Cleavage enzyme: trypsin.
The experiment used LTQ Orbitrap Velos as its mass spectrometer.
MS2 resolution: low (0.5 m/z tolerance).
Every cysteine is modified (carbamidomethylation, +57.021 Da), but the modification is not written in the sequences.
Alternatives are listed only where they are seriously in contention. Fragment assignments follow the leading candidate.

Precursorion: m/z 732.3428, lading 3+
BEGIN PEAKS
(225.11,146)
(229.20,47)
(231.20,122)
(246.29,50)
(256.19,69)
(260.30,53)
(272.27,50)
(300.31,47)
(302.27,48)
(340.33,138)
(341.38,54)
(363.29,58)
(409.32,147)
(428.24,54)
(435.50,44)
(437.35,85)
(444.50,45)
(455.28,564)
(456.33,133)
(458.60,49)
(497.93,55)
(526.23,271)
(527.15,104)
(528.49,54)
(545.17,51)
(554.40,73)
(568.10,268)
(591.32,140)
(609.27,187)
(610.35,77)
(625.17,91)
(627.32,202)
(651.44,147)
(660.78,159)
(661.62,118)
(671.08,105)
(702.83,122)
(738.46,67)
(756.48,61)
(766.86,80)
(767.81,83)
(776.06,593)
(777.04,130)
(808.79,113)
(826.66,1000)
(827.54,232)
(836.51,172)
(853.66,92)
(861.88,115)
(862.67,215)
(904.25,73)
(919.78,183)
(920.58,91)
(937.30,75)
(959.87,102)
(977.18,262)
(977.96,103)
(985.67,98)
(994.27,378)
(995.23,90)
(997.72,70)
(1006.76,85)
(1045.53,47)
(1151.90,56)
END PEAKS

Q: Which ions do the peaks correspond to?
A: 225.11 (b2-H2O) | 260.30 (y2) | 455.28 (b4-H2O) | 456.33 (b4-H2O isotope) | 526.23 (b5-H2O) | 527.15 (b5-H2O isotope) | 568.10 (y10^2+) | 625.17 (y11^2+) | 627.32 (b6-H2O) | 660.78 (y12^2+) | 776.06 (y14^2+) | 826.66 (y15^2+) | 861.88 (y16^2+) | 919.78 (y17^2+) | 977.18 (y18^2+) | 1045.53 (y9-H2O)

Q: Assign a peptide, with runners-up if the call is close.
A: ELDDATETADAMNREVSSLK [secure]